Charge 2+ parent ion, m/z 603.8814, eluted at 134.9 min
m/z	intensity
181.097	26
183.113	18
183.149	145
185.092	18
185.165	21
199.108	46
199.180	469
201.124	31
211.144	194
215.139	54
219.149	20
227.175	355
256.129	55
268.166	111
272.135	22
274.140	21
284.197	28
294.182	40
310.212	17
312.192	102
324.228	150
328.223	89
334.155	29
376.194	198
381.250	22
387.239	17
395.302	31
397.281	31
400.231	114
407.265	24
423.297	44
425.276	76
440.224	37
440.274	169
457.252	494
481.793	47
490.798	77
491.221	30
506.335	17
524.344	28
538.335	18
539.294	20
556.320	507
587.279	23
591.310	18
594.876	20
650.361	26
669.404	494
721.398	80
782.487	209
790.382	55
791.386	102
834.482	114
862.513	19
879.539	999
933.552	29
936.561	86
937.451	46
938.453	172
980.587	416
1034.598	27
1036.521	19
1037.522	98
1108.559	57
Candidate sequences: {"LITPLLVGPAGR": "99%"}
Modifications: none
Molecular formula: C56H99N15O14
Calculated monoisotopic mass: 1205.7496 Da
Error: -1.1 ppm
Share of listed intensity explained: 77%
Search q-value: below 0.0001
Source protein: Phosphate acetyl/butyryltransferase family protein (CT1085, Q8KDG5)
Taxon: Chlorobaculum tepidum
Peak annotations: 400.23 [y4], 457.25 [y5], 556.32 [y6], 669.40 [y7], 782.49 [y8], 879.54 [y9], 440.27 [y9^2], 980.59 [y10], 490.80 [y10^2], 227.18 [b2], 328.22 [b3], 425.28 [b4], 440.22 [y5-NH3], 539.29 [y6-NH3], 862.51 [y9-NH3], 481.79 [y10-H2O^2], 538.34 [y11-H2O^2], 310.21 [b3-H2O], 407.27 [b4-H2O], 199.18 [a2], 397.28 [a4], 594.88 [p-H2O^2], 181.10 [int. TP-H2O], 183.15 [int. PL-CO], 199.11 [int. TP], 211.14 [int. PL], 215.14 [int. IT], 294.18 [int. ITP-H2O], 312.19 [int. ITP], 324.23 [int. PLL], 423.30 [int. PLLV]

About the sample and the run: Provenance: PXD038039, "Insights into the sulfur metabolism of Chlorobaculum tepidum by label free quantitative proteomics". The sample material stems from Chlorobaculum tepidum TLS. Sample conditions: material: whole cell lysate; time: 40 hours post incubation. Peptides were generated by digestion with trypsin. The data were collected using HCD fragmentation.